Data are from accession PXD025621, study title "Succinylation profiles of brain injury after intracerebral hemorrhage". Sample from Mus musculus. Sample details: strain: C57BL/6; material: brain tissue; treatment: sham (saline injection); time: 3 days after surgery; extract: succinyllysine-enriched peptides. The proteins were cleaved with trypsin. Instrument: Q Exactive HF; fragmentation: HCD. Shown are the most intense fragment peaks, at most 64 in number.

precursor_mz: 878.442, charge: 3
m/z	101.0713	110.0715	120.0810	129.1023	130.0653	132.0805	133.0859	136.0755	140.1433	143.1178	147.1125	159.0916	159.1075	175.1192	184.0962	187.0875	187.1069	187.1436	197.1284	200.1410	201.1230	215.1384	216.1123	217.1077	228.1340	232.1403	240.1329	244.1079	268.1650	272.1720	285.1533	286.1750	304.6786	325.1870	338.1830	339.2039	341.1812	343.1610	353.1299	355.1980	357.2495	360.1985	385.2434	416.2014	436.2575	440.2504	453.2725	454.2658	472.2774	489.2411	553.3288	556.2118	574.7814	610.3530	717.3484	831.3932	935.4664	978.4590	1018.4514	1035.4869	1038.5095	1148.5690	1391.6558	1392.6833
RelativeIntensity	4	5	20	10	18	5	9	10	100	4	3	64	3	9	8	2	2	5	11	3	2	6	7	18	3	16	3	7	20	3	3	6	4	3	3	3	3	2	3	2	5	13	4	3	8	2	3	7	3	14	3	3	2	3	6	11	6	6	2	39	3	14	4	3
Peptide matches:
1. LTAVSVGVQGSGWGWLGFNK[Succinyl]EQGR: 99%
Elemental formula: C118H177N33O36
Calculated mass: 2632.3034 Da
Matched intensity: 56%
Cleavages seen: 14 of 23
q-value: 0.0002
From protein: Superoxide dismutase [Mn], mitochondrial (Sod2, P09671)
Protein positions: 135-158
Matched peaks:
m/z 101.0713: imm. Q
m/z 120.0810: imm. F
m/z 159.0916: imm. W
m/z 175.1192: y1
m/z 187.1069: int VS
m/z 187.1436: a2
m/z 197.1284: b2-H2O
m/z 200.1410: int VQ-CO
m/z 215.1384: b2
m/z 216.1123: int GW-CO
m/z 228.1340: int VQ
m/z 232.1403: y2
m/z 244.1079: int GW
m/z 268.1650: b3-H2O
m/z 285.1533: int GVQ
m/z 286.1750: b3
m/z 343.1610: int NK[Succinyl]
m/z 357.2495: a4
m/z 360.1985: y3
m/z 385.2434: b4
m/z 416.2014: y6^2+
m/z 454.2658: b5-H2O
m/z 472.2774: b5
m/z 489.2411: y4
m/z 553.3288: b6-H2O
m/z 574.7814: y9^2+
m/z 610.3530: b7-H2O
m/z 717.3484: y5
m/z 831.3932: y6
m/z 978.4590: y7
m/z 1018.4514: y8-NH3
m/z 1035.4869: y8
m/z 1148.5690: y9
m/z 1391.6558: y11